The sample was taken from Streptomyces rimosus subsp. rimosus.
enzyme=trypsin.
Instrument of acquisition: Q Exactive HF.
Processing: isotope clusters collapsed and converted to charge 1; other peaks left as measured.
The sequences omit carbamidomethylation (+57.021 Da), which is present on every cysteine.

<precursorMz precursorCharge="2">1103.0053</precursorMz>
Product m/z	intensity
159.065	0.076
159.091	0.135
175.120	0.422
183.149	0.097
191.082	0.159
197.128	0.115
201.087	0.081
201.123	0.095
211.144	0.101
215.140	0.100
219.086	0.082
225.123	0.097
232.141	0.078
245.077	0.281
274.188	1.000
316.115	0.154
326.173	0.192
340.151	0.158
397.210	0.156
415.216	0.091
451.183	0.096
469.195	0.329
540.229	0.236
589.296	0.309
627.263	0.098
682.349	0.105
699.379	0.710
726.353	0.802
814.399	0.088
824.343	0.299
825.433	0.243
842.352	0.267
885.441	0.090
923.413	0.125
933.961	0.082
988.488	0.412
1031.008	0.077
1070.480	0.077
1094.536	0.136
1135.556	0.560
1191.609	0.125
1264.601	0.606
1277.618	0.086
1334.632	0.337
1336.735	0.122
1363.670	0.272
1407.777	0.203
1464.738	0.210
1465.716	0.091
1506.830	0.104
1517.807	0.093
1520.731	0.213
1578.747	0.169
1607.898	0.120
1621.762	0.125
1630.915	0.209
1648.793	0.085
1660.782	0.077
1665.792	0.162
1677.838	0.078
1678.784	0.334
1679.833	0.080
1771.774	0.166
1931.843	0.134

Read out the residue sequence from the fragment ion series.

The precursor ion (m/z 1103.0053, charge 2+) has a neutral mass of 2203.996 Da.

y ladder from the C-terminus, baseline water + proton = 19.018:
y1 175.120: +156.102 = R
y2 274.188: +99.068 = V
y(n) 589.296: +315.108 = a gap that fits E + W (order open)
y(n) 726.353: +137.057 = H
y(n) 825.433: +99.080 = V
y(n) 988.488: +163.055 = Y
y(n) 1135.556: +147.068 = F
y(n) 1264.601: +129.045 = E
y(n) 1363.670: +99.069 = V
y(n) 1578.747: +215.077 = a gap that fits N + T, or Q + S (order open)
y(n) 1665.792: +87.045 = S
Taking the last y ion from MH+ leaves 539.21 = an open gap

From a start of one proton (1.007), the b ions read from the N-terminal end:
b(n) 225.123: +224.116 = an open gap
b(n) 340.151: +115.028 = D
b(n) 469.195: +129.044 = E
b(n) 540.229: +71.034 = A
b(n) 627.263: +87.034 = S
b(n) 842.352: +215.089 = a gap that fits N + T, or Q + S (order open)
b(n) 1070.480: +228.128 = a gap that fits D + L/I, or E + V (order open)
b(n) 1931.843: +861.363 = an open gap
Subtracting water and the last b ion from MH+: 255.15 = a gap that fits R + V (order open)

Combined: [gap 224.116]DEAS[gap 215.089]VEFYVH[gap 315.108]VR. These steps give only the mass of each gap.

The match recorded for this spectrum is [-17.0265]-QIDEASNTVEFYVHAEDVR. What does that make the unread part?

224.116: [-17.0265]-QI, 224.116 by calculation
215.089: NT, 215.091 by calculation
315.108: AED, 315.107 by calculation
The peptide's calculated mass is 2204.002 Da.

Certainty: almost certain, 99%
Interpreted peaks: 175.120 -> y1 | 197.128 -> a2 | 201.087 -> internal EA | 201.123 -> internal TV | 225.123 -> b2 | 245.077 -> internal DE | 274.188 -> y2 | 316.115 -> internal DEA | 340.151 -> b3 | 451.183 -> b4-H2O | 469.195 -> b4 | 540.229 -> b5 | 589.296 -> y5 | 627.263 -> b6 | 726.353 -> y6 | 824.343 -> b8-H2O | 825.433 -> y7 | 842.352 -> b8 | 923.413 -> b9-H2O | 988.488 -> y8 | 1070.480 -> b10 | 1135.556 -> y9 | 1264.601 -> y10 | 1363.670 -> y11 | 1578.747 -> y13 | 1665.792 -> y14 | 1931.843 -> b17